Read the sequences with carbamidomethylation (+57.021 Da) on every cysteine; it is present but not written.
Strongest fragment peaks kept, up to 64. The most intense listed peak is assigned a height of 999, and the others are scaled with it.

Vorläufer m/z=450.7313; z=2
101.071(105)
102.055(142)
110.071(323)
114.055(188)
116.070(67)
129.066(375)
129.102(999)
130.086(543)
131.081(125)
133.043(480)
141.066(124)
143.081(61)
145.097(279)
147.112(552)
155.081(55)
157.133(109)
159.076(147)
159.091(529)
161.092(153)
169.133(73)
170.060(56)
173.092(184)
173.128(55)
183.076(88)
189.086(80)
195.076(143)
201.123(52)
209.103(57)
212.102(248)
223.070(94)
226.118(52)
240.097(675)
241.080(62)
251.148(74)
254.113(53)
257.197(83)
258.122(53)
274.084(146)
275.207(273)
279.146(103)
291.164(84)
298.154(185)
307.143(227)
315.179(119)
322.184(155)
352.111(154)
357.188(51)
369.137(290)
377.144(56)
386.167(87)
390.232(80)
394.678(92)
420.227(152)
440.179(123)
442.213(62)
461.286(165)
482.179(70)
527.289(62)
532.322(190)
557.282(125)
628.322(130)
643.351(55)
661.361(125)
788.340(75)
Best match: (pyro)-QQEAWKK (confident)
Modifications: cyclisation to pyroglutamate on the N-terminus; Chemical formula: C41H61N11O12; Explained intensity: 51%; Bonds covered: 5 of 6; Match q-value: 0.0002; Residues whose order the peaks leave open: Q1-Q2
Labelled peaks:
- 147.112: y1
- 275.207: y2
- 461.286: y3
- 532.322: y4
- 661.361: y5
- 240.097: b2
- 369.137: b3
- 440.179: b4
- 129.102: y1-H2O
- 130.086: y1-NH3
- 257.197: y2-H2O
- 643.351: y5-H2O
- 322.184: y5-H2O²⁺
- 223.070: b2-NH3
- 352.111: b3-NH3
- 212.102: a2
- 442.213: p-NH3²⁺
- 101.071: imm(Q)
- 102.055: imm(E)
- 159.091: imm(W)

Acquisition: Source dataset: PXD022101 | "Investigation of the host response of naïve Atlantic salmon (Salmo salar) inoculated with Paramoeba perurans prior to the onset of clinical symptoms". Derived from Salmo salar. Recorded for this sample: material: blood serum. Digested with trypsin. The measurements used Q Exactive as the mass spectrometer and HCD for fragmentation.